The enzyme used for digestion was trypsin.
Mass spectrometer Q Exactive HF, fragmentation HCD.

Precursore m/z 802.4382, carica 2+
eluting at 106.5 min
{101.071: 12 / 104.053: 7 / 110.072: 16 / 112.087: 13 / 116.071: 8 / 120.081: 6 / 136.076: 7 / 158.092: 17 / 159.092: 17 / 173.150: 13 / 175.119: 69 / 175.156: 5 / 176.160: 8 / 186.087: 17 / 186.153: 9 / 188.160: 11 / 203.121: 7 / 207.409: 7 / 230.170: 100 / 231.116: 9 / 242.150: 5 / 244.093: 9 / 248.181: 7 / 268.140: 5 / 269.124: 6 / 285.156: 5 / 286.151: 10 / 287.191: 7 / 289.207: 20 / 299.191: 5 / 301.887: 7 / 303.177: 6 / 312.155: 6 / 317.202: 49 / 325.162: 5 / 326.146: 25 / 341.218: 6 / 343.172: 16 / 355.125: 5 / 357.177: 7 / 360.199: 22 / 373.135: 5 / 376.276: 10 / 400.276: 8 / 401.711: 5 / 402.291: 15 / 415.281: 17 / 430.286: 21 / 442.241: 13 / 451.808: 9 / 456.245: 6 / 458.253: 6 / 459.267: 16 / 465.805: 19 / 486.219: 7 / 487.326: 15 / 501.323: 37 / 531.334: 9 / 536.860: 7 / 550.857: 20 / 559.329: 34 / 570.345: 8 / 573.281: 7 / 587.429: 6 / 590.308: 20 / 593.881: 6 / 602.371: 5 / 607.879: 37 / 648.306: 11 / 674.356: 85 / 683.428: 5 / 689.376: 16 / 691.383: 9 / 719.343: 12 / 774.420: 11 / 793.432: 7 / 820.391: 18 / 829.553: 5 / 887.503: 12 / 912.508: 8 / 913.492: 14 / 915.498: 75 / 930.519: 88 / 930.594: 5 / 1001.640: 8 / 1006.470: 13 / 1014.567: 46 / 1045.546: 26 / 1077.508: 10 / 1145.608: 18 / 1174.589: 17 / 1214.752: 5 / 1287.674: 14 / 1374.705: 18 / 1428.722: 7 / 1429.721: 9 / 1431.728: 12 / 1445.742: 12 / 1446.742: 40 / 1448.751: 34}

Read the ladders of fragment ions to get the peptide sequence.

Neutral mass 1602.862 Da (precursor m/z 802.4382, 2+).

y ladder, read from the C-terminal end, beginning with water plus a proton (19.018):
y1 175.119: +156.101 = R
y2 303.177: +128.058 = Q
y3 360.199: +57.022 = G
y4 459.267: +99.068 = V
y5 590.308: +131.041 = M
y6 689.376: +99.068 = V
y8 930.519: +241.143 = a gap consistent with L/I + Q
y9 1045.546: +115.027 = D
y10 1174.589: +129.043 = E
y11 1287.674: +113.085 = L/I
Final y -> MH+: 316.20 = S with the terminal +229.16

From a start of one proton (1.007), the b ions read from the N-terminal end:
b1 317.202: +316.195 = S with the terminal +229.16
b2 430.286: +113.084 = L/I
b3 559.329: +129.043 = E
b4 674.356: +115.027 = D
b6 915.498: +241.142 = a gap consistent with L/I + Q
b7 1014.567: +99.069 = V
b8 1145.608: +131.041 = M

These singly charged ions give only part of the sequence: (+229.16)-SLED[gap 241.142]VMVGQR. L is written for L/I.

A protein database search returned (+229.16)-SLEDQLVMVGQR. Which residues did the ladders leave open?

- QL: calculated 241.143, observed 241.142
Total: 1602.860 Da calculated, 1602.862 Da from the precursor.

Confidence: 0.99
Assignments: 230.170 cleaved tag, 930.519 y8, 674.356 b4, 915.498 b6, 175.119 y1, 317.202 b1, 1014.567 b7, 559.329 b3, 1045.546 y9, 360.199 y3, 430.286 b2, 289.207 a1, 590.308 y5, 1145.608 b8, 186.087 int. GQ, 1174.589 y10, 158.092 y1-NH3, 343.172 y3-NH3, 459.267 y4, 689.376 y6, 402.291 a2, 913.492 y8-NH3, 1287.674 y11, 112.087 immonium R-NH3, 442.241 y4-NH3, 887.503 a6, 101.071 immonium Q, 286.151 y2-NH3, 231.116 int. VM, 244.093 int. DQ, 531.334 a3, 573.281 y5-NH3, 357.177 int. DQL, 486.219 int. LEDQ, 793.432 p-H2O++, 203.121 int. VM-CO, 104.053 immonium M, 341.218 int. QLV, 303.177 y2, 456.245 int. DQLV, 355.125 int. EDQ-H2O, 242.150 int. QL, 373.135 int. EDQ, 285.156 int. VGQ